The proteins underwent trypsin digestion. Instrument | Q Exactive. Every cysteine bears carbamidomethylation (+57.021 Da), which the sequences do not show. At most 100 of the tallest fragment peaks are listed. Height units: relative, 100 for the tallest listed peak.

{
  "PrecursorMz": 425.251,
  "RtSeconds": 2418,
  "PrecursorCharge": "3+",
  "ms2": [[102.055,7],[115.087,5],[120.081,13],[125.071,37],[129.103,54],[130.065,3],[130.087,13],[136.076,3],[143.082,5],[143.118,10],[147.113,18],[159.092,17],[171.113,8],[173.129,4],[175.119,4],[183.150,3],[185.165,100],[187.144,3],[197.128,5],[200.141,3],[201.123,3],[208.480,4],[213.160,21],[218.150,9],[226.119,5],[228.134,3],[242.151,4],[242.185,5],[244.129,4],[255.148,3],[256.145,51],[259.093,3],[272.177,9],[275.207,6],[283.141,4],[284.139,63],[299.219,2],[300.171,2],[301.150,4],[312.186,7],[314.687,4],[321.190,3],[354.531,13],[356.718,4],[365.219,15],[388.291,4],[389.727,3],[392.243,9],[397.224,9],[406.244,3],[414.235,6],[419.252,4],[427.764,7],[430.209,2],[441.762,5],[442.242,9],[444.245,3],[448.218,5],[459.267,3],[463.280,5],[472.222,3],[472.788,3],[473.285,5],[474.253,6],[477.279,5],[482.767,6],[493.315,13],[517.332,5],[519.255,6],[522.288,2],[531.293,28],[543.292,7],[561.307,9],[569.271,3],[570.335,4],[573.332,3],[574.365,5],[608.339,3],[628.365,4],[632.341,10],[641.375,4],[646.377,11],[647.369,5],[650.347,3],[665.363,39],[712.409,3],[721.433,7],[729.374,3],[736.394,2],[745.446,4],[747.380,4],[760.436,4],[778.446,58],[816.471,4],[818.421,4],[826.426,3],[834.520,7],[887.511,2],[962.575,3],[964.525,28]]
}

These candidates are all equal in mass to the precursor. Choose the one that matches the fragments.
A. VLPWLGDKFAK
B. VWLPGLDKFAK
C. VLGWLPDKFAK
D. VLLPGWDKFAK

A; VLPWLGDKFAK. Series b and y, matched ions: 12 for A, 8 for B, 7 for C and 7 for D.

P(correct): 99%
Peak identities: 120.081 imm(F), 129.103 y1-18, 130.087 y1-17, 143.118 internal LG-28, 147.113 y1, 159.092 imm(W), 171.113 internal LG, 185.165 a2, 200.141 y2-18, 201.123 y2-17, 213.160 b2, 218.150 y2, 244.129 internal DK, 256.145 internal PW-28, 272.177 internal WL-28, 284.139 internal PW, 300.171 internal WL, 301.150 internal GDK, 354.531 y9^3, 365.219 y3, 389.727 y7^2, 397.224 internal LPW, 414.235 internal LGDK, 448.218 internal GDKF, 472.222 internal WLGD, 474.253 y8-17^2, 482.767 y8^2, 493.315 y4, 522.288 y9-18^2, 531.293 y9^2, 569.271 internal PWLGD, 608.339 y5, 665.363 y6, 760.436 y7-18, 778.446 y7, 964.525 y8